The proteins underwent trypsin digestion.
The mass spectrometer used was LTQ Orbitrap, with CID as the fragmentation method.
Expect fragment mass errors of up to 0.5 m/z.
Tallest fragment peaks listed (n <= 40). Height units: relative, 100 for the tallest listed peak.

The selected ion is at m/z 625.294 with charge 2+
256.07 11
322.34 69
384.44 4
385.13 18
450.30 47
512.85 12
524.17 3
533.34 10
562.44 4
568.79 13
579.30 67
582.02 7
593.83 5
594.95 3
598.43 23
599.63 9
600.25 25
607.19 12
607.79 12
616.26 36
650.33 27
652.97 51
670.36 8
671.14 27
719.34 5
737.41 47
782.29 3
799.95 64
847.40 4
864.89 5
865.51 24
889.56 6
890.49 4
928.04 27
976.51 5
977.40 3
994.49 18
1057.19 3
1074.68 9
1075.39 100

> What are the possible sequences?
1. [Acetyl]-AAAEQSAEQFR (confidence 99%)

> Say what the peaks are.
256.07 (b3) | 322.34 (y2) | 385.13 (b4) | 450.30 (y3) | 533.34 (y9++) | 562.44 (y4-NH3) | 568.79 (y10++) | 579.30 (y4) | 600.25 (b6) | 616.26 (p-H2O++) | 650.33 (y5) | 671.14 (b7) | 719.34 (y6-H2O) | 737.41 (y6) | 782.29 (b8-H2O) | 847.40 (y7-H2O) | 865.51 (y7) | 976.51 (y8-H2O) | 994.49 (y8) | 1075.39 (b10)

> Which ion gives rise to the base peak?
The peak at m/z 1075.39 is b10: the first 10 residues (AAAEQSAEQF), charge 1+.

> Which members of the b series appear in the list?
b3, b4, b6, b7 and b10.